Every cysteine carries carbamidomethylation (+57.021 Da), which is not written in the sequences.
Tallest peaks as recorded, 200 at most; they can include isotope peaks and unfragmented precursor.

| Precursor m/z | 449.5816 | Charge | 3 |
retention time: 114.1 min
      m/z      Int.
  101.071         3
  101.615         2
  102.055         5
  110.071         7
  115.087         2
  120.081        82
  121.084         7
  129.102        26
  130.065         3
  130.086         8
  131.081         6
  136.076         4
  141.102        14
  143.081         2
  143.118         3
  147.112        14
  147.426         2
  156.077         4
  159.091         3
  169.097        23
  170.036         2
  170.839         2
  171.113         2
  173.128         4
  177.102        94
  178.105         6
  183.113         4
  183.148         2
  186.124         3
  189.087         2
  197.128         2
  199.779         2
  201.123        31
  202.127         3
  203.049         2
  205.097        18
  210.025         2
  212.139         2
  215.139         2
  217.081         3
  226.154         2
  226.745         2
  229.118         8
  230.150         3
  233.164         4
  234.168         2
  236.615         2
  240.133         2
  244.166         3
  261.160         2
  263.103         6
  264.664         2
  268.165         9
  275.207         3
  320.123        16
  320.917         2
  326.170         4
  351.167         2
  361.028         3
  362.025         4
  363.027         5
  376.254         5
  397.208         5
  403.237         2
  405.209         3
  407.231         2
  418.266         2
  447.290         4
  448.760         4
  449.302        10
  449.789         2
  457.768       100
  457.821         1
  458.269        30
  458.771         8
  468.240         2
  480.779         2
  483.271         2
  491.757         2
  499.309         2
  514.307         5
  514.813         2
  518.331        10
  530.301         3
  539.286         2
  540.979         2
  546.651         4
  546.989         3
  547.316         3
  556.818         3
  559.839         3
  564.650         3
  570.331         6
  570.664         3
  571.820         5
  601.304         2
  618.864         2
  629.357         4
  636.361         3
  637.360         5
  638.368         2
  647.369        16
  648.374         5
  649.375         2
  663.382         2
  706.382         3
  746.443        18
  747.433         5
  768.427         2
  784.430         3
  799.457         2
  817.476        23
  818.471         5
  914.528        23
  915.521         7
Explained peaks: 102.06 -> E immonium, 115.09 -> int AA-CO, 120.08 -> F immonium, 121.08 -> F immonium M+1, 129.10 -> y1-H2O, 130.09 -> y1-NH3, 141.10 -> int PA-CO, 143.08 -> int AA, 143.12 -> int AV-CO, 147.11 -> y1, 169.10 -> int PA, 171.11 -> int AV, 177.10 -> a2, 178.11 -> a2 M+1, 201.12 -> int DL-CO, 202.13 -> int DL-CO M+1, 205.10 -> b2, 212.14 -> int TK-H2O, 229.12 -> int DL, 230.15 -> int TK, 263.10 -> int FD, 268.17 -> int PAV, 275.21 -> y2, 320.12 -> b3, 326.17 -> int DLP, 376.25 -> y3, 397.21 -> int DLPA, 447.29 -> y4, 457.77 -> y9++, 458.27 -> y9++ M+1, 458.77 -> y9++ M+2, 514.31 -> y10++, 514.81 -> y10++ M+1, 518.33 -> y5, 571.82 -> y11++, 629.36 -> y6-H2O, 647.37 -> y6, 648.37 -> y6 M+1, 649.38 -> y6 M+2, 746.44 -> y7, 799.46 -> y8-H2O, 817.48 -> y8, 914.53 -> y9
Candidates, best first:
1. GFDLPAVEAATKK (prob. 99%)
Mods: none
Calculated mass: 1345.7242 Da
Mass error: -0.9 ppm
Bonds covered: 11 of 12
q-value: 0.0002
Observed mass: 1345.723 Da
Cleavage: one end was not made by the enzyme
Order not fixed by the main ion series: G1-F2

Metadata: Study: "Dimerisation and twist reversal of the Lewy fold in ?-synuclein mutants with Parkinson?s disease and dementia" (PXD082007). The sample derives from Homo sapiens. The sample: material: brain; extract: sarkosyl-insoluble fraction; method: label-free LC-MS/MS, Q Exactive Plus. Cleaved with trypsin. Fragmentation method: HCD.